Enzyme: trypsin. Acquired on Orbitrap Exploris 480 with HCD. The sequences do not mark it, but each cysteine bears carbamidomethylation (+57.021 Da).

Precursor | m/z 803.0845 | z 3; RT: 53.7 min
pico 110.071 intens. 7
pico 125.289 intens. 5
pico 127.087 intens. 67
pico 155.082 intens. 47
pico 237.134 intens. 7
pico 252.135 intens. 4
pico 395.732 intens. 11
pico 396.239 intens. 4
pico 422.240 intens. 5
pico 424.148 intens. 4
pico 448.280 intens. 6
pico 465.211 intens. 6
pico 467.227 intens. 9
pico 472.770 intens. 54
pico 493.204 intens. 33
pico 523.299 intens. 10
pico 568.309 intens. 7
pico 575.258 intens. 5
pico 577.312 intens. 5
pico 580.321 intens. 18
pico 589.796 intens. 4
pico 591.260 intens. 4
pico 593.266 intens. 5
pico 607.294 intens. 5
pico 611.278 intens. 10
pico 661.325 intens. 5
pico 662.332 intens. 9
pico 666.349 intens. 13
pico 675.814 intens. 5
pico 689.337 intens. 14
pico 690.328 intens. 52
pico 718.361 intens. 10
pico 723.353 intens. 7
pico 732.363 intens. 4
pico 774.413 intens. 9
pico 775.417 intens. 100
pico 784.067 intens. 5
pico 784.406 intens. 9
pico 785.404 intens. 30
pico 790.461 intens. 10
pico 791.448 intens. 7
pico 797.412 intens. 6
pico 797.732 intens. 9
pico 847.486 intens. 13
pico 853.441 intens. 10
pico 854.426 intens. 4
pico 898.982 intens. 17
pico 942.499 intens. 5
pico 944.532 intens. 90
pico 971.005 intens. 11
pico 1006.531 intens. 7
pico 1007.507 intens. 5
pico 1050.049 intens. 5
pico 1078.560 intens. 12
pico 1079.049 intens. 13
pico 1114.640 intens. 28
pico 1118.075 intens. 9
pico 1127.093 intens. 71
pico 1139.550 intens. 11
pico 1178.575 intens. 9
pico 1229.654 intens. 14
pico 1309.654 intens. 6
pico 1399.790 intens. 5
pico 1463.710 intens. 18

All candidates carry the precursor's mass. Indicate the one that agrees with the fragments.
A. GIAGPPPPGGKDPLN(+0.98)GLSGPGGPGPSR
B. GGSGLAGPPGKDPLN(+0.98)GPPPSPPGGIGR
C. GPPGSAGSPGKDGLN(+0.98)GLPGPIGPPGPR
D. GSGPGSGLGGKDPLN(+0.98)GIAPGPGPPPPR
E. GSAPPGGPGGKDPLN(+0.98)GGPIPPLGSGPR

GPPGSAGSPGKDGLN(+0.98)GLPGPIGPPGPR (C).

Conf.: 99%
Fragment ions: a2 127.087 | b2 155.082 | b3 252.135 | y8++ 395.732 | internal-PGPIG 422.240 | b6 467.227 | y10++ 472.770 | y5 523.299 | internal-PGKDGL 568.309 | y6 580.321 | b14++ 589.796 | b8-H2O 593.266 | b8 611.278 | b16++ 675.814 | b9-H2O 690.328 | b17-H2O++ 723.353 | b17++ 732.363 | y8 790.461 | parent-NH3+++ 797.412 | y9 847.486 | y19++ 898.982 | y20++ 942.499 | y10 944.532 | y21++ 971.005 | y22++ 1006.531 | y23++ 1050.049 | y24++ 1078.560 | y12 1114.640 | y25-H2O++ 1118.075 | y25++ 1127.093 | b14 1178.575 | y13 1229.654 | y15 1399.790 | b17 1463.710